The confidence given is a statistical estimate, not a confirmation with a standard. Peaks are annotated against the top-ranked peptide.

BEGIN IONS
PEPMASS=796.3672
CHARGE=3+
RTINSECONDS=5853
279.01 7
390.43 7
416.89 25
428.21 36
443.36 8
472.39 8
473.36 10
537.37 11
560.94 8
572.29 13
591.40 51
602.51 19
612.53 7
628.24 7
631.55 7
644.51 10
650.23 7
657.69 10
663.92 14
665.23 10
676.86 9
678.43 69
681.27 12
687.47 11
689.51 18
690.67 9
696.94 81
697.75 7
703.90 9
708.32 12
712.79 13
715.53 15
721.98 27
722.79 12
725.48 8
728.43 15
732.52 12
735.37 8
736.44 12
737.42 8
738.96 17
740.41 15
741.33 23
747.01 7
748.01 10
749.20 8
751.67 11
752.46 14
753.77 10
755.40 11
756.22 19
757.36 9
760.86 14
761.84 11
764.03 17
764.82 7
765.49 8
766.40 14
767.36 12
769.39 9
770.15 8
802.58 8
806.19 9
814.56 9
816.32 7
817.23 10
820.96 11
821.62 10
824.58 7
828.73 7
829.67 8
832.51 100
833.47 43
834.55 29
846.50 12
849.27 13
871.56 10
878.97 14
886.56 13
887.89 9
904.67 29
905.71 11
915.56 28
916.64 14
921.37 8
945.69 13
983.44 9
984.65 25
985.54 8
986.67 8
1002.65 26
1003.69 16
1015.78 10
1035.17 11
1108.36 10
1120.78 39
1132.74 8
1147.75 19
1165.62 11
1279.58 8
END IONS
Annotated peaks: 572.29 y4 | 735.37 y5 | 832.51 y6 | 416.89 y6++ | 1108.36 y8 | 612.53 y9++ | 1015.78 y17++ | 1279.58 b12 | 721.98 b13++ | 725.48 b8-H2O | 833.47 y6 M+1
Peptide: (carb)-GKEAGSAVEEYDYLPYFYSR
Match probability: 0.25
Not ruled out: GK(carb)EAGSAVEEYDYLPYFYSR - 0.05; none of these - 0.70

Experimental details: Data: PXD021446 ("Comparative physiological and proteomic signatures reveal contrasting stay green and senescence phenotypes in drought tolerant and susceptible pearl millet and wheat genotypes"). Species listed for the study: Triticum aestivum and [Pennisetum] glaucum subsp. monodii. Conditions of this sample: extract: total protein, SDS-PAGE pre-fractionated, in-gel tryptic digest. The peptides result from digestion with trypsin. The instrument in this experiment was LTQ Orbitrap Elite; ions were fragmented by CID. Expect fragment mass errors of up to 0.5 m/z.